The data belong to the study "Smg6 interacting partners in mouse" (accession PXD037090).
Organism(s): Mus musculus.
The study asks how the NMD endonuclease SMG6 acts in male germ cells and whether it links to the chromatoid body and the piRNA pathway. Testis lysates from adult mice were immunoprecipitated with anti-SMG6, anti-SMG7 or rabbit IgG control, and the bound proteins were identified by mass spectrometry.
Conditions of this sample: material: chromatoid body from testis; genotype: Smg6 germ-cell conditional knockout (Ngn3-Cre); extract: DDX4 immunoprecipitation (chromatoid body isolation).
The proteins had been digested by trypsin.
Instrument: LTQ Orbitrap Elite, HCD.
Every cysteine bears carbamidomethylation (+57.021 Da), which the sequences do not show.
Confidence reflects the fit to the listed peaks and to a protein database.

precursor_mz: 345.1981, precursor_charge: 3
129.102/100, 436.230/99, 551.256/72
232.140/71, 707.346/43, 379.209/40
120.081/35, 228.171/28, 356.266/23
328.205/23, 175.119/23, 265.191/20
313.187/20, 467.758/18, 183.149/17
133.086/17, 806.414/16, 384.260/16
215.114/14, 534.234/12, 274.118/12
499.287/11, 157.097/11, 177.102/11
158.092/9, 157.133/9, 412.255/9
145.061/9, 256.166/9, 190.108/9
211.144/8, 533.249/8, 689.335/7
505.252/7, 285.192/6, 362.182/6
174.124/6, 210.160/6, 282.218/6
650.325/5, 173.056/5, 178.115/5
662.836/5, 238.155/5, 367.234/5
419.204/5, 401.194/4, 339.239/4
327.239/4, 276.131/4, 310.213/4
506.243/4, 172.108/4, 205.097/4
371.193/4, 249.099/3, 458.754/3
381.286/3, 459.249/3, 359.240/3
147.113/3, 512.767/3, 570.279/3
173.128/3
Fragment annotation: imm. F = 120.081, y1-NH3 = 158.092, y1 = 175.119, y3-NH3 = 419.204, y3 = 436.230
Peptide candidates:
  KLNLEFNR [0.65]